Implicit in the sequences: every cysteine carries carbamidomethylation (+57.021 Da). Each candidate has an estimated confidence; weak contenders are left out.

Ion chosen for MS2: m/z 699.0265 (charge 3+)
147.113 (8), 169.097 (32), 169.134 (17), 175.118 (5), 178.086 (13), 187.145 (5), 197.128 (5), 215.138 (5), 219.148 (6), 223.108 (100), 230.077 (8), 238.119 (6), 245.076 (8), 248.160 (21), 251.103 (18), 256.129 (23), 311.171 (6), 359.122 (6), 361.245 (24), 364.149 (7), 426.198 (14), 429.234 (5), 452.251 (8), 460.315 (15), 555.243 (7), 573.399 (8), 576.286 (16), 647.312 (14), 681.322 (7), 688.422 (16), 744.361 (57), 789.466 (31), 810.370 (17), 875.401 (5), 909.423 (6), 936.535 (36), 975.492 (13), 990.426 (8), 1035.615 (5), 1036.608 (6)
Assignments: a2 at 223.108; y8 at 936.535; internal PA at 169.097; y7 at 789.466; y3 at 361.245; internal PAS at 256.129; y2 at 248.160; b2 at 251.103; internal PV-CO at 169.134; y6 at 688.422; y4 at 460.315; internal PVND at 426.198; y5 at 573.399; y1 at 147.113; internal DE at 245.076; internal ND at 230.077; internal PASPV at 452.251; internal FTD at 364.149; internal PVNDE at 555.243; internal PVN at 311.171; internal PAS-H2O at 238.119; internal NDE at 359.122; y9 at 1035.615; internal LT-CO at 187.145; internal TDIV at 429.234; internal LT at 215.138; internal PV at 197.128
Proposed peptide: SYPASPVNDEVFTDIVLTK
Posterior probability: 0.99
Next best: nothing close
Modified residues: none
Error: +2.7 ppm
Intensity explained: 72%
Bonds covered: 10 of 18
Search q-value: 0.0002
Order not fixed by the main ion series: S1-Y2, P3-E10

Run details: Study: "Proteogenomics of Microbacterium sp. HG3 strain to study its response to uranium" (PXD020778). Sample species: Microbacterium sp. Experimental condition: strain: HG3. enzyme=trypsin. Instrument = Q Exactive HF.